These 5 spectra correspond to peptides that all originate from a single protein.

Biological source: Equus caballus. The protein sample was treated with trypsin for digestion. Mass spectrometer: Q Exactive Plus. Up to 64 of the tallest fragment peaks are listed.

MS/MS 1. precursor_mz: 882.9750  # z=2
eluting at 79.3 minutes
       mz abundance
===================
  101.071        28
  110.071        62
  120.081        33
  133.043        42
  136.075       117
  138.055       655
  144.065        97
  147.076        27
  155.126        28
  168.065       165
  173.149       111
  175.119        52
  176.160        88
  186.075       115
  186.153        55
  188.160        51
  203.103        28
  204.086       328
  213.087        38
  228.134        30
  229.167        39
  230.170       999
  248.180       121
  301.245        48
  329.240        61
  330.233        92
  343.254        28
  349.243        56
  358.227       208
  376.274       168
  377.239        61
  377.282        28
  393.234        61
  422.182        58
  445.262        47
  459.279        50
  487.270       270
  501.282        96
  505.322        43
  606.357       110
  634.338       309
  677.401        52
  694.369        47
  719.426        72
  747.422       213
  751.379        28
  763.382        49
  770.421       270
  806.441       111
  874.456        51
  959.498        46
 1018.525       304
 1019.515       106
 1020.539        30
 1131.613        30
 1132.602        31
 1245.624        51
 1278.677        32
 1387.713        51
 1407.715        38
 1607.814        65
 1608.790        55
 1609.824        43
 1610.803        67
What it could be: {"[TMT6plex]-QEFIPDEATEK[TMT6plex]": "99%"}
Fragment ions: 101.07 immonium Q, 120.08 immonium F, 230.17 cleaved tag, 330.23 a1, 358.23 b1, 376.27 y1, 459.28 a2, 487.27 b2, 505.32 y2, 606.36 y3, 634.34 b3, 677.40 y4, 719.43 a4, 747.42 b4, 806.44 y5, 874.46 prec-NH3++, 959.50 b6, 1018.53 y7, 1131.61 y8, 1278.68 y9, 1407.72 y10

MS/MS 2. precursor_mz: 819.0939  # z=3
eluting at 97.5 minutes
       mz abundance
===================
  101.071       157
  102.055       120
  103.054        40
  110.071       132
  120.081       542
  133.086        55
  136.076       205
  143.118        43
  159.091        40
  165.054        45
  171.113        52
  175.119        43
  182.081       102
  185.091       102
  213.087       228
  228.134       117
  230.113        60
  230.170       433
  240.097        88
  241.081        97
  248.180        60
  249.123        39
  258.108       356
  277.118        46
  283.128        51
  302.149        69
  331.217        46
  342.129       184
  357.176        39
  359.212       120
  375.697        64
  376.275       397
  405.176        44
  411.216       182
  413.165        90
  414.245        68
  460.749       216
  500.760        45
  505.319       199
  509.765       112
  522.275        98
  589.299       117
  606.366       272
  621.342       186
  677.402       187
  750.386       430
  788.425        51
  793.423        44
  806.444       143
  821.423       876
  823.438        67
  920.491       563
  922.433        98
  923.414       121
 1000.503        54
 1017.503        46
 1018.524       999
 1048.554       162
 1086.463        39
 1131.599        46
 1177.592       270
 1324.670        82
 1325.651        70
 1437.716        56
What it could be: {"[TMT6plex]-EYVEAVQEFIPDEATEK[TMT6plex]": "99%"}
Fragment ions: 101.07 immonium Q, 102.06 immonium E, 120.08 immonium F, 136.08 immonium Y, 143.12 internal AV-CO, 171.11 internal AV, 185.09 internal PD-CO, 213.09 internal PD, 228.13 internal VQ, 230.11 internal QE-CO, 230.17 cleaved tag, 240.10 internal QE-H2O, 249.12 internal EF-CO, 258.11 internal QE, 277.12 internal EF, 331.22 a1, 342.13 internal PDE, 357.18 internal VQE, 359.21 b1, 376.28 y1, 405.18 internal QEF, 413.17 internal PDEA, 500.76 y7-H2O++, 505.32 y2, 509.77 y7++, 522.28 b2, 606.37 y3, 621.34 b3, 677.40 y4, 750.39 b4, 793.42 a5, 806.44 y5, 821.42 b5, 920.49 b6, 1000.50 y7-H2O, 1018.52 y7, 1048.55 b7, 1131.60 y8, 1177.59 b8, 1324.67 b9

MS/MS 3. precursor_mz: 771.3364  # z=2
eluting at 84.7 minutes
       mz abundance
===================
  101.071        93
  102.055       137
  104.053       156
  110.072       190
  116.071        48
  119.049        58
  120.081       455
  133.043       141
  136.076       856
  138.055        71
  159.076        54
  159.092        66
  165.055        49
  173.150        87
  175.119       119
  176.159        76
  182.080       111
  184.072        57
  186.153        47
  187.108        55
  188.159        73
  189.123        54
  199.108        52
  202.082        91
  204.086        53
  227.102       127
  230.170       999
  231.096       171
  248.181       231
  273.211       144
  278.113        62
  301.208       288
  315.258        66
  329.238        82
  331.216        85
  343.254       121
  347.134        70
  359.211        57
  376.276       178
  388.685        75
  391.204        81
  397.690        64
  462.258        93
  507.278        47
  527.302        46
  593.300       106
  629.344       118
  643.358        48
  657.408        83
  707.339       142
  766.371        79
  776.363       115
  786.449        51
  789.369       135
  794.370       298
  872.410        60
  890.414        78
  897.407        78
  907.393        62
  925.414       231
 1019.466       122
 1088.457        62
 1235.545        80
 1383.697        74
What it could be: {"[TMT6plex]-TMMNSMYNSAY": "99%"}
Fragment ions: 104.05 immonium M, 136.08 immonium Y, 182.08 y1, 230.17 cleaved tag, 331.22 b1, 462.26 b2, 593.30 b3, 707.34 b4, 766.37 a5, 776.36 b5-H2O, 794.37 b5, 907.39 b6-H2O, 925.41 b6, 1088.46 b7

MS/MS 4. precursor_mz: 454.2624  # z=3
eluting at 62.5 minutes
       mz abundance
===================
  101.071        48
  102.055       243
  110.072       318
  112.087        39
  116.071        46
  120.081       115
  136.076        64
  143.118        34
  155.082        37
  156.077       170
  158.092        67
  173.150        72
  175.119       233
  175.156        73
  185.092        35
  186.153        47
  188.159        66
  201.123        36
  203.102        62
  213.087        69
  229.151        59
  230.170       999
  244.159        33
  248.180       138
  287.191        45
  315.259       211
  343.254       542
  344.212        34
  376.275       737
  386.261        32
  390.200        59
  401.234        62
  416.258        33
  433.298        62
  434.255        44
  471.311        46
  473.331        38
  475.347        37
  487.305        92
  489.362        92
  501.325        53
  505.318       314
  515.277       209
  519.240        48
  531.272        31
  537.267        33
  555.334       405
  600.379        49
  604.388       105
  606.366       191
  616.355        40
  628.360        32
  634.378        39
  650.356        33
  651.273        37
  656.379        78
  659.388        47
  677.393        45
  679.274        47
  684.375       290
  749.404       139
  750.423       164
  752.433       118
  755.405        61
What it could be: {"[TMT6plex]-IPDEATEK[TMT6plex]": "99%"}
Fragment ions: 102.06 immonium E, 230.17 cleaved tag, 244.16 y2-H2O++, 315.26 a1, 343.25 b1, 376.28 y1, 487.31 y2-H2O, 505.32 y2, 555.33 b3, 606.37 y3, 656.38 a4, 659.39 y4-H2O, 684.38 b4

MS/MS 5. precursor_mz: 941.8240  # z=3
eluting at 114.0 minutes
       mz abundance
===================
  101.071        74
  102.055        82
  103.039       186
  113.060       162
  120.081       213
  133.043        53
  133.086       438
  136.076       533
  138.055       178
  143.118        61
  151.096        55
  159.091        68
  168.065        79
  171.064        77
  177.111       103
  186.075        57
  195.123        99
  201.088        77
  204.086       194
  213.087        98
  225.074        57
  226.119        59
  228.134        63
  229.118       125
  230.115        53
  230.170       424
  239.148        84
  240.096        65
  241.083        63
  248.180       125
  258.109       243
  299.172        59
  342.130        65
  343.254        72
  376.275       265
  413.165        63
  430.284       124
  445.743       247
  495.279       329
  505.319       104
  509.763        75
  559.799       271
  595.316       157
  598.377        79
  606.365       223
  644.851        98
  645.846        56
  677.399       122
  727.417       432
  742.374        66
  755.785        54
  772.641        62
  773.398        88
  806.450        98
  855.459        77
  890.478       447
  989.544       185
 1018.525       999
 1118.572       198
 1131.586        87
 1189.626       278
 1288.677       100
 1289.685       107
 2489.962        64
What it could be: {"[TMT6plex]-LSPAEYVEAVQEFIPDEATEK[TMT6plex]": "90%"}
Fragment ions: 101.07 immonium Q, 102.06 immonium E, 120.08 immonium F, 136.08 immonium Y, 201.09 internal AE, 213.09 internal PD, 228.13 internal VQ, 229.12 internal VE, 230.12 internal QE-CO, 230.17 cleaved tag, 240.10 internal QE-H2O, 258.11 internal QE, 299.17 internal AVQ, 342.13 internal PDE, 343.25 b1, 376.28 y1, 413.17 internal PDEA, 430.28 b2, 505.32 y2, 509.76 y7++, 598.38 b4, 606.37 y3, 677.40 y4, 727.42 b5, 806.45 y5, 890.48 b6, 989.54 b7, 1018.53 y7, 1118.57 b8, 1189.63 b9, 1288.68 b10, 1289.69 b10 isotope

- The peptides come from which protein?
  Secretoglobin family 2A member 2 (F6RVI6).

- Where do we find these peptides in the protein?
  LSPAEYVEAVQEFIPDEATEK (77-97), EYVEAVQEFIPDEATEK (81-97), QEFIPDEATEK (87-97), IPDEATEK (90-97), TMMNSMYNSAY (119-129).

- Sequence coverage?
  32/133 residues (24%).